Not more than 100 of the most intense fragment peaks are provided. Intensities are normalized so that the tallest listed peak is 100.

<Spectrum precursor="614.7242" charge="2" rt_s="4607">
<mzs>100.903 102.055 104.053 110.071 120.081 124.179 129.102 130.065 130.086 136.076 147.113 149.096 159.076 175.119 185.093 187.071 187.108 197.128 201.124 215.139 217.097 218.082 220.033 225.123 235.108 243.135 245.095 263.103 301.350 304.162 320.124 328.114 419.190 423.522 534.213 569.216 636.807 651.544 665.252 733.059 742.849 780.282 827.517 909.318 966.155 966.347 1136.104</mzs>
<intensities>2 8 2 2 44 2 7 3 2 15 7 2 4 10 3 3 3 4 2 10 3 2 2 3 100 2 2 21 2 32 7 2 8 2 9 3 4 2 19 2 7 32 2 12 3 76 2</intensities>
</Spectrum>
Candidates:
1. N(deam)FGEDMDDER (confidence 0.99)
Mods: deamidation on N1 | Calculated mass: 1227.4350 Da | Mass error: -0.9 ppm | Share of listed intensity explained: 78% | Bond coverage: 8 of 9 | Precursor neutral mass: 1227.434 Da | Order not shown by the fragments: N1-F2
Identified fragments: 235.108: a2 | 966.347: y8 | 120.081: immonium F | 304.162: y2 | 780.282: y6 | 263.103: b2 | 665.252: y5 | 909.318: y7 | 175.119: y1 | 534.213: y4 | 102.055: immonium E | 419.190: y3 | 320.124: b3 | 159.076: int(GE-CO) | 187.071: int(GE) | 104.053: immonium M | 245.095: b2-H2O

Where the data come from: The specimen is from Homo sapiens. The sample: strain: MCF7; material: cell line. The digest was prepared with trypsin. The method of fragmentation was HCD.